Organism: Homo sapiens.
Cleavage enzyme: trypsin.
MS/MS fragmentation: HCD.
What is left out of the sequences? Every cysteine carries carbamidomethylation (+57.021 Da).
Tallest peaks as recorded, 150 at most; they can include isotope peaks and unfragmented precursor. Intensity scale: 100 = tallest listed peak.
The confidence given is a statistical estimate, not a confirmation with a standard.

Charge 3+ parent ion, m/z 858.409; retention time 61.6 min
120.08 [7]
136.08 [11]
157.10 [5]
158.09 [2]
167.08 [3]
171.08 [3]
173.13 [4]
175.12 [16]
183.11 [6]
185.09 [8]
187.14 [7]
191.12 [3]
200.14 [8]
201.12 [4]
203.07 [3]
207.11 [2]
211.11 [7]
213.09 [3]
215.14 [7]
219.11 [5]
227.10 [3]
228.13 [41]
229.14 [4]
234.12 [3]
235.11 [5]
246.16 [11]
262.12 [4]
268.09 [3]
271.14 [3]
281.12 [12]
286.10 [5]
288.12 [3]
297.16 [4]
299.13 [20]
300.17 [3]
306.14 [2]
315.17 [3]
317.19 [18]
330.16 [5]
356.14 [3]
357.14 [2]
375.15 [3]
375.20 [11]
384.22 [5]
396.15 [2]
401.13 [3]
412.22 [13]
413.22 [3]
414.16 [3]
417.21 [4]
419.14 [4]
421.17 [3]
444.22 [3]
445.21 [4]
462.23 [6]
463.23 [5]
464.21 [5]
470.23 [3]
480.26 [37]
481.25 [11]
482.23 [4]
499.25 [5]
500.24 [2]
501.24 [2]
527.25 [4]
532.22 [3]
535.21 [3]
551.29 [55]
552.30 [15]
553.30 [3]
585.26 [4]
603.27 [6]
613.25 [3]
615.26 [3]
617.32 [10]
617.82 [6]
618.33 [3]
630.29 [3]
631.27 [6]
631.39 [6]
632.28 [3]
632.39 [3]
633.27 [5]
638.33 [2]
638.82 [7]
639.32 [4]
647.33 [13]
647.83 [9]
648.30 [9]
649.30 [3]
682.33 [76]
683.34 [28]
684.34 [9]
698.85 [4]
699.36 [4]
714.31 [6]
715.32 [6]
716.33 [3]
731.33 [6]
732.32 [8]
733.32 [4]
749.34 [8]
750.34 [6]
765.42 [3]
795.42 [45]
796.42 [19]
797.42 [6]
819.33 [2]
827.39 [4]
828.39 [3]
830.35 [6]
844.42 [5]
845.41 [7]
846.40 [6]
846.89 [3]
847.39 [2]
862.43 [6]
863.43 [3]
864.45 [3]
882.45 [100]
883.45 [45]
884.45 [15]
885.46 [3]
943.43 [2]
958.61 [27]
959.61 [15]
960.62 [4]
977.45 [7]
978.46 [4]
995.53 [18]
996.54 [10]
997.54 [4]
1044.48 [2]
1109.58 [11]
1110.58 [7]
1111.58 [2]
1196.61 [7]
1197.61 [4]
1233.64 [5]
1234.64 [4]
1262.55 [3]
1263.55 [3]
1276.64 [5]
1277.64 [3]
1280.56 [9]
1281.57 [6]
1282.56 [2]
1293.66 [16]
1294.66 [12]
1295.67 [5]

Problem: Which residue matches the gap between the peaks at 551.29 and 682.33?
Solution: The gap amounts to 131.04; the matching residue is methionine (M) at residue mass 131.04.

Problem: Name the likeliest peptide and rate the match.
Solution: LNFSGETLDSTDPSNLSLMAYAAR [99%]

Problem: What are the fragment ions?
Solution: 882.45 -> y8, 682.33 -> y6, 551.29 -> y5, 795.42 -> y7, 883.45 -> y8 iso1, 228.13 -> b2, 480.26 -> y4, 683.34 -> y6 iso1, 299.13 -> internal PSN, 796.42 -> y7 iso1, 995.53 -> y9, 317.19 -> y3, 1293.66 -> y12, 175.12 -> y1, 884.45 -> y8 iso2, 552.30 -> y5 iso1, 647.33 -> y12++, 412.22 -> internal PSNL, 281.12 -> internal PSN-H2O, 1294.66 -> y12 iso1, 136.08 -> immonium Y, 246.16 -> y2, 1109.58 -> y10, 375.20 -> b3, 996.54 -> y9 iso1, 648.30 -> b6, 647.83 -> y12++ iso1, 1280.56 -> b12, 684.34 -> y6 iso2, 732.32 -> b7-NH3, 185.09 -> internal PS, 200.14 -> a2, 749.34 -> b7, 215.14 -> internal TL, 845.41 -> b8-NH3, 120.08 -> immonium F, 977.45 -> b9, 638.82 -> y12-NH3++, 187.14 -> internal TL-CO, 211.11 -> b2-NH3, 1196.61 -> y11, 1110.58 -> y10 iso1, 731.33 -> b7-H2O, 1281.57 -> b12 iso1, 183.11 -> internal LS-H2O, 797.42 -> y7 iso2, 631.27 -> b6-NH3, 862.43 -> b8, 462.23 -> b4, 463.23 -> y4-NH3, 1276.64 -> y12-NH3, 499.25 -> internal PSNLS, 844.42 -> b8-H2O, 235.11 -> internal FS, 1295.67 -> y12 iso2, 330.16 -> internal TLD, 157.10 -> internal PS-CO, 201.12 -> internal LS, 445.21 -> b4-NH3, 639.32 -> y12-NH3++ iso1, 262.12 -> internal NF, 229.14 -> b2 iso1, 419.14 -> internal DSTD, 1197.61 -> y11 iso1, 297.16 -> internal SNL-H2O, 978.46 -> b9 iso1, 173.13 -> internal LS-CO, 997.54 -> y9 iso2, 733.32 -> b7-NH3 iso1, 1277.64 -> y12-NH3 iso1, 167.08 -> internal PS-H2O, 203.07 -> internal DS, 421.17 -> internal FSGE, 413.22 -> internal PSNL iso1, 863.43 -> b8 iso1, 1262.55 -> b12-H2O, 864.45 -> y8-H2O, 649.30 -> b6 iso1, 213.09 -> internal DP, 300.17 -> y3-NH3, 444.22 -> b4-H2O, 885.46 -> y8 iso3, 630.29 -> b6-H2O, 234.12 -> internal NF-CO, 288.12 -> internal GET, 414.16 -> internal DPSN, 632.28 -> b6-NH3 iso1, 1263.55 -> b12-H2O iso1, 375.15 -> internal SGET, 553.30 -> y5 iso2, 315.17 -> internal SNL, 638.33 -> y12-H2O++, 1111.58 -> y10 iso2, 306.14 -> internal AYA, 501.24 -> b5-H2O, 158.09 -> y1-NH3, 207.11 -> internal FS-CO